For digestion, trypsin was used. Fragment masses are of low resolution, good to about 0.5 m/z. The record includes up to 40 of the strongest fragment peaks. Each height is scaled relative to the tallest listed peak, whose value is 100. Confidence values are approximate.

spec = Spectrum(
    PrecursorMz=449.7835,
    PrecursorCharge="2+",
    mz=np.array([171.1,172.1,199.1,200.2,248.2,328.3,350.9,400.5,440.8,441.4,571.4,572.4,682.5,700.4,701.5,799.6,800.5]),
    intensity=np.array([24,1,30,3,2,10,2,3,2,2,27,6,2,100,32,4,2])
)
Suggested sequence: VVEPLITK
Estimated confidence: 0.99
PTMs: none
Formula: C42H75N9O12
Calculated mass: 897.5535 Da
Error: -1.2 ppm
Cleavages seen: 4 of 7
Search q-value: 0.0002
Observed mass: 897.552 Da
Order not fixed by the main ion series: P4-I6, T7-K8
Fragment annotation: 171.1 = a2; 199.1 = b2; 248.2 = y2; 328.3 = b3; 350.9 = y6++; 400.5 = y7++; 440.8 = parent-H2O++; 571.4 = y5; 572.4 = y5 13C; 682.5 = y6-H2O; 700.4 = y6; 701.5 = y6 13C; 799.6 = y7; 800.5 = y7 13C